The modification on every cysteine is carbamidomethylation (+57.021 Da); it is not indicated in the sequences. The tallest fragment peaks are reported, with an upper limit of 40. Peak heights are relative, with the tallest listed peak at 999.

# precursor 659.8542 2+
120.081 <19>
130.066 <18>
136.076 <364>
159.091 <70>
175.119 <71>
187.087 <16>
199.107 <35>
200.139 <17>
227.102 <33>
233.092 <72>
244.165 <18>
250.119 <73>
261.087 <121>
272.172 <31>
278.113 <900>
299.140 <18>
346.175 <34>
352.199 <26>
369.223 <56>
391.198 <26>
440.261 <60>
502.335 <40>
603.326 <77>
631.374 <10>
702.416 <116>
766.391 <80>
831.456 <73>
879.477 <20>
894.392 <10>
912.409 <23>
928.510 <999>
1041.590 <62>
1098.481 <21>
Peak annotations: y1 +R at 175.119, y4 +TII at 502.335, y5 +E at 631.374, y6 +A at 702.416, y7 +E at 831.456, y8 +P at 928.510, y9 +I at 1041.590, b2 +YN at 278.113, b3 +I at 391.198, b2-NH3 at 261.087, a2 at 250.119, int. PE-CO at 199.107, int. PE at 227.102, imm(Y) at 136.076
Rank 1: YNIPEAETIIR
Probability correct: 99%
Molecular formula: C59H95N15O19; Calculated monoisotopic mass: 1317.6929 Da; Precursor mass error: +0.7 ppm; Backbone bonds with an ion: 7 of 10; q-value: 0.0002; Protein's organism: Verticillium dahliae; Measured neutral mass: 1317.694 Da; Stretches of unproven order: Y1-N2, T8-I10

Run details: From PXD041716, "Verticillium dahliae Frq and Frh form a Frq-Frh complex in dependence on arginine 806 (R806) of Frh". The sample material stems from Verticillium dahliae JR2. The sample: strain: JR2; material: mycelium; medium: simulated xylem medium; time: 2 days; extract: GFP pull-down eluate. The peptides result from digestion with trypsin. For these measurements the instrument was Q Exactive HF. Peaks come from MaxQuant's processed lists, in which most multiply charged fragments are given as 1+.